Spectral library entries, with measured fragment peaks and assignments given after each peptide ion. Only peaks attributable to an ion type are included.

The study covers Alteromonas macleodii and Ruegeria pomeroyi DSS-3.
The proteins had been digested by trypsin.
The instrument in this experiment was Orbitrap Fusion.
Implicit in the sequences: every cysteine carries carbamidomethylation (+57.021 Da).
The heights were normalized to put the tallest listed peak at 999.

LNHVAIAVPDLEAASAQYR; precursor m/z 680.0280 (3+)
[157.133]=174 int. AI-CO
[171.112]=129 int. VA
[175.119]=249 y1
[185.092]=165 int. PD-CO
[185.128]=132 int. AI
[213.087]=935 int. PD
[243.133]=133 int. LE
[321.155]=90 y2-NH3
[326.170]=389 int. PDL
[338.182]=125 y2
[365.192]=300 b3
[455.213]=362 int. PDLE
[464.261]=251 b4
[466.240]=171 y3
[526.250]=111 int. PDLEA
[535.298]=383 b5
[537.277]=325 y4
[610.797]=100 y11++
[624.309]=816 y5
[648.382]=326 b6
[695.345]=863 y6
[719.419]=669 b7
[766.383]=999 y7
[818.486]=723 b8
[895.425]=524 y8
[1008.508]=231 y9
[1030.572]=146 b10
[1123.537]=189 y10
[1220.588]=296 y11
Confidence in the match: almost certain

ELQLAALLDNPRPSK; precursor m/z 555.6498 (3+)
[157.133]=336 int. LA-CO
[185.128]=419 int. LA
[214.154]=130 int. LQ-CO
[215.139]=794 a2
[225.123]=385 b2-H2O
[242.149]=282 int. LQ
[243.132]=123 b2
[256.165]=450 int. LAA
[331.196]=162 y3
[353.181]=999 b3-H2O
[371.192]=137 b3
[463.755]=235 y8++
[466.265]=158 b4-H2O
[520.297]=264 y9++
[584.350]=513 y5
[591.334]=236 y11++
[698.394]=593 y6
[796.394]=121 y7-NH3
[813.418]=719 y7
[926.503]=580 y8
[1039.590]=207 y9
[1110.630]=132 y10
[1181.667]=131 y11
Confidence in the match: almost certain

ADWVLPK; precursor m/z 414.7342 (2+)
[159.076]=148 a2
[159.091]=387 imm. W
[187.071]=112 b2
[211.144]=28 int. LP
[226.155]=155 y2-H2O
[244.165]=999 y2
[258.160]=101 int. WV-CO
[274.119]=76 int. DW-CO
[286.155]=121 int. WV
[302.113]=97 int. DW
[313.189]=125 y5-NH3++
[357.249]=181 y3
[401.180]=63 int. DWV
[456.317]=115 y4
[642.395]=100 y5
[757.426]=35 y6
Confidence in the match: almost certain

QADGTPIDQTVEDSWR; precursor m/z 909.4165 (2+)
[172.108]=88 a2
[175.118]=77 y1
[182.092]=65 b2-H2O
[183.076]=91 b2-NH3
[183.149]=169 int. PI-CO
[200.103]=93 b2
[211.144]=45 int. PI
[297.119]=70 b3-H2O
[298.102]=85 b3-NH3
[326.171]=102 int. PID
[354.138]=54 b4-H2O
[355.122]=66 b4-NH3
[448.229]=273 y3
[454.228]=44 int. PIDQ
[455.185]=112 b5-H2O
[456.171]=103 b5-NH3
[473.199]=84 b5
[563.256]=106 y4
[673.321]=131 y11++
[692.296]=126 y5
[791.364]=97 y6
[892.414]=158 y7
[900.410]=128 precursor-H2O++
[1003.442]=65 y8-NH3
[1020.472]=210 y8
[1135.498]=316 y9
[1248.580]=72 y10
[1328.614]=48 y11-NH3
[1345.635]=999 y11
[1503.699]=86 y13
[1618.732]=76 y14
Confidence in the match: almost certain